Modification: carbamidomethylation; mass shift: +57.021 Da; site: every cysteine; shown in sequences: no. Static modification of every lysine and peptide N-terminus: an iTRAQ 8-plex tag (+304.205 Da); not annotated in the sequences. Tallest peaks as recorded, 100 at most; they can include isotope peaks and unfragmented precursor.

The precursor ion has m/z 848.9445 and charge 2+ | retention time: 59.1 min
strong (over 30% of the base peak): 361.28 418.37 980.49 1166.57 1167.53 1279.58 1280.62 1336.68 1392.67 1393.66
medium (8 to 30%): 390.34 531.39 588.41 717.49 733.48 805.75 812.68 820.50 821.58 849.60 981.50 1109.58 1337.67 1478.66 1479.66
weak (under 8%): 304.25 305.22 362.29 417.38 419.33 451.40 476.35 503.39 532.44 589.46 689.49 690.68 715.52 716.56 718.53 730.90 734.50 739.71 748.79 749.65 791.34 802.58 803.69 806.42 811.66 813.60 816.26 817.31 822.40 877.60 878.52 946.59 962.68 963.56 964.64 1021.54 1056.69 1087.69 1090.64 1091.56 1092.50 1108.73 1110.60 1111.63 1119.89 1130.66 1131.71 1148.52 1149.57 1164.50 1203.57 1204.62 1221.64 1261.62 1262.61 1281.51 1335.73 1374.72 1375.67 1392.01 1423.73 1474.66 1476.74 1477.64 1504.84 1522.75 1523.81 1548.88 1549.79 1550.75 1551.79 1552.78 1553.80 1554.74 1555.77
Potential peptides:
- LLGECSGSIDSVR 0.99
Chemical formula: C63[13C]7H121N20[15N]O25S
Precursor error: -1.4 ppm
Matched intensity: 66%
Bonds covered: 12 of 12
Residues whose order the peaks leave open: none
Peak assignments:
y3	361.28
y3 13C	362.29
a1	390.34
b1	418.37
b1 13C	419.33
y4	476.35
a2	503.39
b2	531.39
b2 13C	532.44
b3	588.41
a4	689.49
b4	717.49
b4 13C	718.53
y7	733.48
y7 13C	734.50
y8	820.50
y8 13C	821.58
b5	877.60
b5 13C	878.52
b6-H2O	946.59
y9-NH3	963.56
b6	964.64
y9	980.49
y9 13C	981.50
b7	1021.54
b8-H2O	1090.64
b8	1108.73
y10	1109.58
y10 13C	1110.60
y11-H2O	1148.52
y11	1166.57
y11 13C	1167.53
b9	1221.64
y12-H2O	1261.62
y12-NH3	1262.61
y12	1279.58
y12 13C	1280.62
b10	1336.68
b10 13C	1337.67
b11	1423.73
b12-H2O	1504.84
b12	1522.75
b12 13C	1523.81

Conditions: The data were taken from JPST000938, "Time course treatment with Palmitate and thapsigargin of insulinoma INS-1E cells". The sample derives from Rattus rattus. Conditions of this sample: material: INS-1E insulinoma cells; strain: INS-1E. Proteins were digested with trypsin. Setup: LTQ Orbitrap Velos, CID. Fragment tolerance: 0.5 m/z.